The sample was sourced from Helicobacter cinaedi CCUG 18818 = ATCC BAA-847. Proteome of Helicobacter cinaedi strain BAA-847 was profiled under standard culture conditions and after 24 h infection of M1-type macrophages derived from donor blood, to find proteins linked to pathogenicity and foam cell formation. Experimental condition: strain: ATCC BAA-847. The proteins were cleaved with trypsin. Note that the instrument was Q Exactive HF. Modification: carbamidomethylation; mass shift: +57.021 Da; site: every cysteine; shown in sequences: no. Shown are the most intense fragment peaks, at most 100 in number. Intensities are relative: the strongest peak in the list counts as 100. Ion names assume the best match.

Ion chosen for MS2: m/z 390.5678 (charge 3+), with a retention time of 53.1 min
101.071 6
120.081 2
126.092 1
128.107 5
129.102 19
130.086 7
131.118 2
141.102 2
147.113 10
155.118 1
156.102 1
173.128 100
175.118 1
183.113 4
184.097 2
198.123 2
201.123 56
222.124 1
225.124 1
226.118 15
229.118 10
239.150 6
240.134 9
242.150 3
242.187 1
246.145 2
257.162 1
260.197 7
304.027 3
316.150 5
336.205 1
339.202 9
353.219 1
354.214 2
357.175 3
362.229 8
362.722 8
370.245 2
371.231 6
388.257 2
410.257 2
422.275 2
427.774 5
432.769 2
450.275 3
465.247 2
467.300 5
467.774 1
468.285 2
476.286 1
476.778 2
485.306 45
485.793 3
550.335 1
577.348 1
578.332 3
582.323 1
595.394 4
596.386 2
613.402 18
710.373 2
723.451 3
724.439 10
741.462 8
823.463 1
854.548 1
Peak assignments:
imm. Q	101.07
y1-18	129.10
y1-17	130.09
y1	147.11
a2	173.13
b2-18	183.11
int. PQ-28	198.12
b2	201.12
int. PQ	226.12
int. LD	229.12
int. LQ	242.15
y2-18	242.19
int. QK	257.16
y2	260.20
b3	316.15
int. PQL	339.20
int. QKP	354.21
int. DLQ	357.18
y6-17^2	362.72
y3-18	370.25
y6^2	371.23
y3	388.26
y7^2	427.77
y4-18	467.30
y4-17	468.29
y8-18^2	476.29
y8-17^2	476.78
y4	485.31
y5	613.40
y6-17	724.44
y6	741.46
y7	854.55
Sequences that fit:
1. SLDLQKPQLK, 0.99
Calculated mass: 1168.6816 Da | Error: -0.0 ppm | Cleavages seen: 8 of 9 | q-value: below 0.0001 | From protein: ATP phosphoribosyltransferase (hisG, A0AAI8MMU2) | Location: 99-108 | Protein's organism: Helicobacter cinaedi | Neutral mass: 1168.682 Da | Order not fixed by the main ion series: S1-L2